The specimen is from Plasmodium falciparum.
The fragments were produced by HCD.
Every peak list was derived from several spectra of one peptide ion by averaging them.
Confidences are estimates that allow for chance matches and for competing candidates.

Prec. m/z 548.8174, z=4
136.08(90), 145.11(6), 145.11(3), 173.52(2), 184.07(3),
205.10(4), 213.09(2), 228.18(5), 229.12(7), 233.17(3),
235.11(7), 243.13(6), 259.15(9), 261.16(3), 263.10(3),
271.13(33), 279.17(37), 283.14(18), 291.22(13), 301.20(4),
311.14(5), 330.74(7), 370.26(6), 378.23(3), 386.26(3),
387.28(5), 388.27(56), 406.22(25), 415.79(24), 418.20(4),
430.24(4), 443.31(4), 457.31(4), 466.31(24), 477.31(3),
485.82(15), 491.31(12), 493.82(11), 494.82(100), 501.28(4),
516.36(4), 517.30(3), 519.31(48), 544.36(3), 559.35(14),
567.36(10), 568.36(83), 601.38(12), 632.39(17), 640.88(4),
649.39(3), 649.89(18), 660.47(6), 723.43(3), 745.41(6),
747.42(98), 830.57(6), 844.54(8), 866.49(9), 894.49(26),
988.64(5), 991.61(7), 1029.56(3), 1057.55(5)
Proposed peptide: [iTRAQ4plex]-NFLLDFYFGTGLK[iTRAQ4plex]PK[iTRAQ4plex], probability 0.99
Modified residues: an iTRAQ 4-plex tag on the N-terminus, an iTRAQ 4-plex tag on K13 and an iTRAQ 4-plex tag on K15 | Intensity explained: 82% | Cleavages seen: 14 of 14 | Protein: Inositol-3-phosphate synthase 1 (INO1, Q8I3Y8) | Order not fixed by the main ion series: none
Explained peaks:
- y7^2+, 494.82
- b5, 747.42
- imm. Y, 136.08
- y8^2+, 568.36
- y2, 388.27
- b3, 519.31
- b6, 894.49
- b2, 406.22
- y5^2+, 415.79
- y6^2+, 466.31
- internal FY-28, 283.14
- y9^2+, 649.89
- b4, 632.39
- y7-18^2+, 485.82
- y8-18^2+, 559.35
- y1, 291.22
- a3, 491.31
- a6, 866.49
- b1, 259.15
- internal LD, 229.12
- y3^2+, 330.74
- internal DF-28, 235.11
- y2-18, 370.26
- y3, 660.47
- intact tag, 145.11
- y5, 830.57
- y7, 988.64
- b7, 1057.55
- y4^2+, 387.28
- internal FY, 311.14
- internal FG, 205.10
- y6-18^2+, 457.31
- internal GLK[iTRAQ4plex], 443.31
- y9-18^2+, 640.88
- a2, 378.23
- internal DF, 263.10
- y10^2+, 723.43
- internal FL-28, 233.17
- internal TGLK[iTRAQ4plex], 544.36
- internal FL, 261.16
- a7, 1029.56